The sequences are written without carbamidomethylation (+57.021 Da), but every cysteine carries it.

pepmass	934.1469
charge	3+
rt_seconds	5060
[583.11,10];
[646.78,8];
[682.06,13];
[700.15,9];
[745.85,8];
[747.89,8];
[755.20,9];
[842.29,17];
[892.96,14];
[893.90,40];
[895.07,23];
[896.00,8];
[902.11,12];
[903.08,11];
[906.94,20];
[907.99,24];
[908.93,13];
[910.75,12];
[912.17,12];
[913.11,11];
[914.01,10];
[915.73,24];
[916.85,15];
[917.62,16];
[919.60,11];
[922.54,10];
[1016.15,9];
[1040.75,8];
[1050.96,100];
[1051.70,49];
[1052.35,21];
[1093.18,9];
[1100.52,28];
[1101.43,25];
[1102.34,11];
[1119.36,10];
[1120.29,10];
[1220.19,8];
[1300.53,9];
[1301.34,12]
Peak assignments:
y7: 915.73
y18²⁺: 1100.52
y22²⁺: 1300.53
y17²⁺ or b19²⁺: 1050.96
y7 iso1: 916.85
Possible sequences:
1. TVGDDIVPLVM[Oxidation]PFIEENITKPDWR 90%
Calculated mass: 2799.4153 Da
Intensity explained: 26%
Backbone bonds with an ion: 3 of 23
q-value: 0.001
Precursor neutral mass: 2799.419 Da

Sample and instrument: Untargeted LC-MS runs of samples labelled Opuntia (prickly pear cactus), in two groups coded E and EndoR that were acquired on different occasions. Digestion protease: trypsin. For these spectra the fragmentation method was CID. Low-resolution MS/MS; allow 0.5 m/z on fragment masses.